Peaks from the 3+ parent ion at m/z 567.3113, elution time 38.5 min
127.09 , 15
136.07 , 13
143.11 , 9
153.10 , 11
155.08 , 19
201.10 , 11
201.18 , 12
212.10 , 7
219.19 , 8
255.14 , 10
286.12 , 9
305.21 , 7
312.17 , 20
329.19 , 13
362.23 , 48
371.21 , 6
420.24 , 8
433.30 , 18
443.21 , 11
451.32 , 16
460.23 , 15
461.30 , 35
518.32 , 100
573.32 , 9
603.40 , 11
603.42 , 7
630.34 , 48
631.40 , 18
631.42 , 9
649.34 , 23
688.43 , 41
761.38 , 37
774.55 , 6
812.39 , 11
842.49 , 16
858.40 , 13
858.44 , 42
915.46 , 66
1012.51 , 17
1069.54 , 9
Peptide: (+304.21)-GVGLGPGPMGLMGPR (confidence 0.99)
Mass error: -5.6 ppm
Cleavages seen: 12 of 14
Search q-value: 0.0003
Source protein: Fibrillar collagen NC1 domain-containing protein (COL1A2, A0ABI7WFR3)
Species: Felis catus
Annotation:
y(3): 329.19
y(4): 460.23
y(5): 573.32
y(6): 630.34
y(7): 761.38
y(8): 858.44
y(9): 915.46
y(10): 1012.51
y(11): 1069.54
b(1): 362.23
b(2): 461.30
b(3): 518.32
b(4): 631.40
b(5): 688.43
b(7): 842.49
y(2)-NH3: 255.14
y(3)-NH3: 312.17
y(4)-NH3: 443.21
a(2): 433.30
int GP-CO: 127.09
int GP: 155.08
int GPG: 212.10
int GPM: 286.12

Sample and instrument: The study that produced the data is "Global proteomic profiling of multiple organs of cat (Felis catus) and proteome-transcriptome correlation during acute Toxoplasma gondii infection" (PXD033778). organism=Felis catus. Cats were orally infected with Toxoplasma gondii PRU cysts or given PBS, and six organs were harvested on day 7 post-infection. iTRAQ 8-plex proteomics compared infected and control cats in each organ. The protease here was trypsin. Instrument | TripleTOF 5600.